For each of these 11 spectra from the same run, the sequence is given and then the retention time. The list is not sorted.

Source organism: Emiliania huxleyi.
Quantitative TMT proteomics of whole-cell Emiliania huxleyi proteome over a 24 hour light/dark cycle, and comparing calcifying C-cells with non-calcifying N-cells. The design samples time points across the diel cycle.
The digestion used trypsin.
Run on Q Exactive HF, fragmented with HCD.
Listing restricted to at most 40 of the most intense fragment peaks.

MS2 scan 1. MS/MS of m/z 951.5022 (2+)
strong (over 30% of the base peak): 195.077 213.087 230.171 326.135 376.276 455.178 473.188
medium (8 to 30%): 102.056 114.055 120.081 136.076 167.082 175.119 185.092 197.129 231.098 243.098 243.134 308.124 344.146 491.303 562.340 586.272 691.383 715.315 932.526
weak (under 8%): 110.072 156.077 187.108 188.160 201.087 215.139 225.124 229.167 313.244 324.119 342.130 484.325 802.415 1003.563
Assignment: [Acetyl]-AETELEALALQEADK[TMT6plex] (high, 99%)
Matched peaks:
* 102.056 = Imm-E
* 114.055 = b1
* 201.087 = int EA
* 213.087 = int ET-H2O
* 215.139 = int EL-CO
* 225.124 = int EL-H2O
* 230.171 = cleaved tag
* 231.098 = int ET
* 243.098 = b2
* 243.134 = int EL
* 326.135 = b3-H2O
* 344.146 = b3
* 376.276 = y1
* 455.178 = b4-H2O
* 473.188 = b4
* 491.303 = y2
* 562.340 = y3
* 586.272 = b5
* 691.383 = y4
* 715.315 = b6
* 802.415 = y5-NH3
* 932.526 = y6
* 1003.563 = y7
Retention time: 220.7 min

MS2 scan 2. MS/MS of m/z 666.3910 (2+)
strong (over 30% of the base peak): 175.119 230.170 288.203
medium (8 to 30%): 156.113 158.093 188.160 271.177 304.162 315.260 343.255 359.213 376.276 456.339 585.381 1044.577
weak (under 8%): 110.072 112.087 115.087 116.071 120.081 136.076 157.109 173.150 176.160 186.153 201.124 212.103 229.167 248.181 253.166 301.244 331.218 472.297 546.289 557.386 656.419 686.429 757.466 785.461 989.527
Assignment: [TMT6plex]-LLETATADLR (high, 99%)
Matched peaks:
* 112.087 = Imm-R-NH3
* 157.109 = y1-H2O
* 158.093 = y1-NH3
* 175.119 = y1
* 230.170 = cleaved tag
* 271.177 = y2-NH3
* 288.203 = y2
* 315.260 = a1
* 343.255 = b1
* 456.339 = b2
* 557.386 = a3
* 585.381 = b3
* 686.429 = b4
* 757.466 = b5
* 989.527 = y9
* 1044.577 = b8
Retention time: 152.5 min

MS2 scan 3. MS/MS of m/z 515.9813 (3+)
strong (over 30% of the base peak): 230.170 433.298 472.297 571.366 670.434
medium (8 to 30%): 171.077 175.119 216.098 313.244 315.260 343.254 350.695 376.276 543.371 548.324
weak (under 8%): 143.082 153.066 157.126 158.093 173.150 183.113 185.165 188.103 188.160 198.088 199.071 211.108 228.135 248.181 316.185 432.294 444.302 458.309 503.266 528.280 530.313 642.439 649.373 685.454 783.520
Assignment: [TMT6plex]-LEVVLNTDGK[TMT6plex] (high, 99%)
Matched peaks:
* 188.103 = int NT-CO
* 198.088 = int NT-H2O
* 216.098 = int NT
* 228.135 = int LN
* 230.170 = cleaved tag
* 315.260 = a1
* 316.185 = y4-H2O^2
* 343.254 = b1
* 376.276 = y1
* 433.298 = y2
* 444.302 = a2
* 472.297 = b2
* 530.313 = y3-H2O
* 543.371 = a3
* 548.324 = y3
* 571.366 = b3
* 642.439 = a4
* 649.373 = y4
* 670.434 = b4
* 783.520 = b5
Retention time: 156.4 min

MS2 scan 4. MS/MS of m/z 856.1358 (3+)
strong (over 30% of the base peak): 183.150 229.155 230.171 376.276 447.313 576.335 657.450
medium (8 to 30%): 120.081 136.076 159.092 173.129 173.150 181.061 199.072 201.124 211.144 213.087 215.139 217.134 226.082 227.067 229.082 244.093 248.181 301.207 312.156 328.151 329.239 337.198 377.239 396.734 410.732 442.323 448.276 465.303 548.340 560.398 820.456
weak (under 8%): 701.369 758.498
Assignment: [TMT6plex]-FAQPFIESLQDSSETPLAK[TMT6plex] (high, 99%)
Matched peaks:
* 120.081 = Imm-F
* 173.129 = int SL-CO
* 183.150 = int PL-CO
* 201.124 = int SL
* 211.144 = int PL
* 230.171 = cleaved tag
* 244.093 = int QD
* 328.151 = int ETP
* 376.276 = y1
* 377.239 = b1
* 447.313 = y2
* 448.276 = b2
* 548.340 = a3
* 560.398 = y3
* 576.335 = b3
* 657.450 = y4
* 758.498 = y5
* 820.456 = b5
Retention time: 218.4 min

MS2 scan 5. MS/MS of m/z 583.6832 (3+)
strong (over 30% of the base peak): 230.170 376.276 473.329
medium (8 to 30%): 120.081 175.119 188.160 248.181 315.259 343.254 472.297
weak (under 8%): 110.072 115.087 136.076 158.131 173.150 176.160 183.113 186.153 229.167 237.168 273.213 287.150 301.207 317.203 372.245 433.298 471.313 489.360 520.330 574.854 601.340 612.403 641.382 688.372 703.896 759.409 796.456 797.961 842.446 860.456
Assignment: [TMT6plex]-LEESATIFRPK[TMT6plex] (high, 99%)
Matched peaks:
* 120.081 = Imm-F
* 230.170 = cleaved tag
* 237.168 = y2^2
* 315.259 = a1
* 343.254 = b1
* 376.276 = y1
* 472.297 = b2
* 473.329 = y2
* 574.854 = y8^2
* 601.340 = b3
* 612.403 = y3-NH3
* 688.372 = b4
* 703.896 = y10^2
* 759.409 = b5
* 842.446 = b6-H2O
* 860.456 = b6
Retention time: 128.6 min

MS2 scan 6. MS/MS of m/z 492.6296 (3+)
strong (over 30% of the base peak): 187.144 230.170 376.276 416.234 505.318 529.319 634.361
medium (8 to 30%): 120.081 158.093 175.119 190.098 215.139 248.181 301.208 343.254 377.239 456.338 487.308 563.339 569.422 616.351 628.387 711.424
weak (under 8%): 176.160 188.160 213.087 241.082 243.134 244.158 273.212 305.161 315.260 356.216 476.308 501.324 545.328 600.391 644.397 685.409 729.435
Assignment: [TMT6plex]-ADLVTIEEK[TMT6plex] (high, 99%)
Matched peaks:
* 187.144 = int TI-CO
* 215.139 = int TI
* 230.170 = cleaved tag
* 243.134 = int IE
* 244.158 = y2-H2O^2
* 273.212 = a1
* 301.208 = b1
* 376.276 = y1
* 416.234 = b2
* 487.308 = y2-H2O
* 501.324 = a3
* 505.318 = y2
* 529.319 = b3
* 600.391 = a4
* 616.351 = y3-H2O
* 628.387 = b4
* 634.361 = y3
* 711.424 = b5-H2O
* 729.435 = b5
Retention time: 134.1 min

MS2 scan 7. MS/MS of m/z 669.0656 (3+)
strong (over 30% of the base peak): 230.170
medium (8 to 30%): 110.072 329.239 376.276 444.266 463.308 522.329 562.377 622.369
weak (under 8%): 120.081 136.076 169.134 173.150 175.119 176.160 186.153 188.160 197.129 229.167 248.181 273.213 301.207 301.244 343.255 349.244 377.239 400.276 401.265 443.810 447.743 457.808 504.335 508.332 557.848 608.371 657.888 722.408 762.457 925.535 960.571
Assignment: [TMT6plex]-VDK[TMT6plex]LEAEAEVSK[TMT6plex] (high, 99%)
Matched peaks:
* 230.170 = cleaved tag
* 301.244 = a1
* 329.239 = b1
* 376.276 = y1
* 401.265 = b3^2
* 444.266 = b2
* 457.808 = b4^2
* 463.308 = y2
* 522.329 = b5^2
* 557.848 = b6^2
* 562.377 = y3
* 622.369 = b7^2
* 657.888 = b8^2
* 722.408 = b9^2
* 762.457 = y5
Retention time: 131.3 min

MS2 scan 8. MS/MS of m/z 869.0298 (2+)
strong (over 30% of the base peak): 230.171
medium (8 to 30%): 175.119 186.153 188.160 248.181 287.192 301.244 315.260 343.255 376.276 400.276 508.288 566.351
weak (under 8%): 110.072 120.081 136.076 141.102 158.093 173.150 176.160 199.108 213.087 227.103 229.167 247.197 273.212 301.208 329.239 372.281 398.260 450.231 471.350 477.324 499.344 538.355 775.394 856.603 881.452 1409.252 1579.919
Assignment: [TMT6plex]-LGVK[TMT6plex]PFEYGLR (high, 99%)
Matched peaks:
* 120.081 = Imm-F
* 136.076 = Imm-Y
* 158.093 = y1-NH3
* 175.119 = y1
* 230.171 = cleaved tag
* 315.260 = a1
* 343.255 = b1
* 372.281 = a2
* 400.276 = b2
* 471.350 = a3
* 499.344 = b3
* 508.288 = y4
* 856.603 = b4
* 881.452 = y7
Retention time: 154.9 min

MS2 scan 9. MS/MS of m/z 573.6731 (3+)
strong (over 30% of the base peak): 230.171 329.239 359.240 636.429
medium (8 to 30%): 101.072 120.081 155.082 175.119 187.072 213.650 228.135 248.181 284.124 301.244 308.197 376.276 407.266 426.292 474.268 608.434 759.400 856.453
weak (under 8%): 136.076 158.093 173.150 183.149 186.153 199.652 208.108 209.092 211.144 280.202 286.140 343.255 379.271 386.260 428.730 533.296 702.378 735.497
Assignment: [TMT6plex]-VPPLVQPGEVDALR (high, 99%)
Matched peaks:
* 101.072 = Imm-Q
* 155.082 = int PG
* 158.093 = y1-NH3
* 175.119 = y1
* 183.149 = int PL-CO
* 187.072 = int GE
* 211.144 = int PL
* 228.135 = int VQ
* 230.171 = cleaved tag
* 284.124 = int PGE
* 286.140 = int GEV
* 301.244 = a1
* 308.197 = int PPL
* 329.239 = b1
* 359.240 = y3
* 407.266 = int PPLV
* 426.292 = b2
* 428.730 = y8^2
* 474.268 = y4
* 608.434 = a4
* 636.429 = b4
* 702.378 = y6
* 735.497 = b5
* 759.400 = y7
* 856.453 = y8
Retention time: 173.4 min

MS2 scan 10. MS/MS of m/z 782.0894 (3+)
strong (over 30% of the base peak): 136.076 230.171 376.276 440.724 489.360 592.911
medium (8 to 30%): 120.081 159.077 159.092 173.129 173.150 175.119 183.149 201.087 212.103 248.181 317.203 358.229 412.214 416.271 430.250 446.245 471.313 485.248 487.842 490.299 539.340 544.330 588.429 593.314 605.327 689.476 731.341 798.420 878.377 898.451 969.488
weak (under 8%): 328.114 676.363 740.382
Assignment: [TMT6plex]-TDFFTGAASADAAEATVLK[TMT6plex] (high, 99%)
Matched peaks:
* 120.081 = Imm-F
* 230.171 = cleaved tag
* 376.276 = y1
* 446.245 = b2
* 489.360 = y2
* 588.429 = y3
* 593.314 = b3
* 689.476 = y4
* 740.382 = b4
* 898.451 = b6
* 969.488 = b7
Probably mixed in: [TMT6plex]-AEGEDM[Oxidation]YASIDELADTLTR, charge 3, m/z 782.37; its peaks: y1 175.119, b2 430.250, y4 490.299, y5 605.327, y6 676.363, b5 731.341, b6 878.377
Retention time: 200.0 min

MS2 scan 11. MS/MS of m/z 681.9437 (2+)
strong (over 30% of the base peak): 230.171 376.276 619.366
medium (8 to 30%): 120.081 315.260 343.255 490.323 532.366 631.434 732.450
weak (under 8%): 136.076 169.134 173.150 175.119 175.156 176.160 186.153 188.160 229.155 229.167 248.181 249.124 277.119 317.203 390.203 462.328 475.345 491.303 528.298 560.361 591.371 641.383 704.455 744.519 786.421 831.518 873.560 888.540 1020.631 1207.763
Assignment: [TMT6plex]-IFELVGVK[TMT6plex] (high, 99%)
Matched peaks:
* 120.081 = Imm-F
* 230.171 = cleaved tag
* 249.124 = int FE-CO
* 277.119 = int FE
* 315.260 = a1
* 343.255 = b1
* 376.276 = y1
* 390.203 = int FEL
* 462.328 = a2
* 475.345 = y2
* 490.323 = b2
* 532.366 = y3
* 591.371 = a3
* 619.366 = b3
* 631.434 = y4
* 704.455 = a4
* 732.450 = b4
* 744.519 = y5
* 831.518 = b5
* 873.560 = y6
* 888.540 = b6
* 1020.631 = y7
Retention time: 201.8 min